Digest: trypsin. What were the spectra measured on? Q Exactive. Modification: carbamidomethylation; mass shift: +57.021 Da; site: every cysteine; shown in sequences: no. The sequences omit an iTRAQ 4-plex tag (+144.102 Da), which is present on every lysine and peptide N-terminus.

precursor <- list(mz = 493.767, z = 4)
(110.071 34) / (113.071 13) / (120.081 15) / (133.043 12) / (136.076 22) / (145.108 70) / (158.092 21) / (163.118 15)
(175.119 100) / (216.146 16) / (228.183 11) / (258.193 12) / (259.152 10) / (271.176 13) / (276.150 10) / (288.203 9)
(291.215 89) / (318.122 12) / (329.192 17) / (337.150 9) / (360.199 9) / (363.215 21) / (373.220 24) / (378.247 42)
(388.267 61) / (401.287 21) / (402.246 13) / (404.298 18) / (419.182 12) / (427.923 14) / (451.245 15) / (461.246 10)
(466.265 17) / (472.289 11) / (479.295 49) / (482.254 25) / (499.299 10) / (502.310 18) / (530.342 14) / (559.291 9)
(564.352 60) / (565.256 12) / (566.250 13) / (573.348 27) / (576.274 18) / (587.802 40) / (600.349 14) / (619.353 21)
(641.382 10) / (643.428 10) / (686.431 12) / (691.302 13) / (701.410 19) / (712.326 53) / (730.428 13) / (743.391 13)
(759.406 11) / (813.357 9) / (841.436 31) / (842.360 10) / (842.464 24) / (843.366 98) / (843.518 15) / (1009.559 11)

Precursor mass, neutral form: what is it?
1971.039 Da = 4 × (m/z − 1.00728).

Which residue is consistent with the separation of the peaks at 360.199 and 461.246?
A residue mass of 101.048, that of threonine (T), matches the observed gap of 101.047.

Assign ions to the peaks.
y1 +R	175.12
y2 +L	288.20
y3 +I	401.29
y4 +Y	564.35
y5 +H	701.41
y9	1009.56
y10 2+ +K	641.38
y10 3+	427.92
y11 3+ +D	466.27
b1 +A	216.15
b3 +SG	360.20
b4 +T	461.25
b5 +N(deam)	576.27
b6 +D	691.30
b7 2+ +K	482.25
b9 2+ +PG	559.29
b10 2+ +G	587.80
y1-NH3	158.09
y2-NH3	271.18
immonium H	110.07
immonium Y	136.08
cleaved tag	145.11

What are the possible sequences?
ASGTN(deam)DKPGGPHYILR - almost certain